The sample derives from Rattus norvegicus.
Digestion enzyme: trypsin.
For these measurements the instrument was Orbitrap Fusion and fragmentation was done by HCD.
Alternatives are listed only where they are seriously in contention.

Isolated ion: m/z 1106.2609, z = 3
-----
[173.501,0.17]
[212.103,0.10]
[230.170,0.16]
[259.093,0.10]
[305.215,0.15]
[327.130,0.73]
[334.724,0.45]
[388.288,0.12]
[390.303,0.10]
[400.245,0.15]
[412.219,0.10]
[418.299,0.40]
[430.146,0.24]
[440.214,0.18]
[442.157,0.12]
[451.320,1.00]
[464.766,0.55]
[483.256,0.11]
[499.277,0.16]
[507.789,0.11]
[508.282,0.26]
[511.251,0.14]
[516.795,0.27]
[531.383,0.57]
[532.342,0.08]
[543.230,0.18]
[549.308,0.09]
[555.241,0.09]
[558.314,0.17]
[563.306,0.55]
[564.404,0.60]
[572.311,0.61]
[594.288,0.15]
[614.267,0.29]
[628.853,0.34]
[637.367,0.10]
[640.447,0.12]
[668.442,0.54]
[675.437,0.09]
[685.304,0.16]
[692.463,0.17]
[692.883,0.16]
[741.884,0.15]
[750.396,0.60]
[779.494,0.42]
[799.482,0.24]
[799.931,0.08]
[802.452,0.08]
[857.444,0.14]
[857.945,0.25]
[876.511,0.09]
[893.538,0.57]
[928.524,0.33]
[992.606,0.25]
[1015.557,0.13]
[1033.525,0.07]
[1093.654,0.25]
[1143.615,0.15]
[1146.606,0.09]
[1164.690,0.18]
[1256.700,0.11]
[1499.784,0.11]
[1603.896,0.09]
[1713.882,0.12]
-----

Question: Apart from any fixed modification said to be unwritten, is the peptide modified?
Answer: Yes, specifically a TMTpro tag on the N-terminus and a TMTpro tag on K25.

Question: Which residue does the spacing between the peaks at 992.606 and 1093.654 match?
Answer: Gap 101.048: threonine (T), residue mass 101.048.

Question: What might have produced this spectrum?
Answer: [+304.2071]-LLHMESQLQDVDPGGDLATVNSQLK[+304.2071] - secure, 99%

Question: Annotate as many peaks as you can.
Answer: 451.32 is y1, 564.40 is y2, 692.46 is y3, 779.49 is y4, 893.54 is y5, 992.61 is y6, 1093.65 is y7, 1164.69 is y8, 1603.90 is y13, 802.45 is y13++, 418.30 is b1, 531.38 is b2, 668.44 is b3, 334.72 is b3++, 799.48 is b4, 400.25 is b4++, 928.52 is b5, 464.77 is b5++, 1015.56 is b6, 508.28 is b6++, 1143.62 is b7, 572.31 is b7++, 1256.70 is b8, 628.85 is b8++, 692.88 is b9++, 1499.78 is b10, 750.40 is b10++, 799.93 is b11++, 1713.88 is b12, 857.44 is b12++, 675.44 is y3-NH3, 876.51 is y5-NH3, 499.28 is b6-H2O++, 563.31 is b7-H2O++, 741.88 is b10-NH3++, 390.30 is a1, 640.45 is a3, 212.10 is int. PGG, 327.13 is int. DPGG, 440.21 is int. PGGDL, 511.25 is int. PGGDLA, 305.22 is whole tag, 857.95 is b12++ iso1

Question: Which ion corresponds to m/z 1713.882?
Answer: The m/z 1713.882 peak is b12, meaning the first 12 residues (LLHMESQLQDVD), charge 1+.

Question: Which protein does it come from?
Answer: Spectrin, beta, non-erythrocytic 4 (Sptbn4, A0A0G2K677), residues 1470 to 1494; the same sequence is also encoded elsewhere (other genes: 1).

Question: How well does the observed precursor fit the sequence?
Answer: The calculated m/z equals 1106.2616; accordingly, the error equals -0.6 ppm.

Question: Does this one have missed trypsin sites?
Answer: It has none.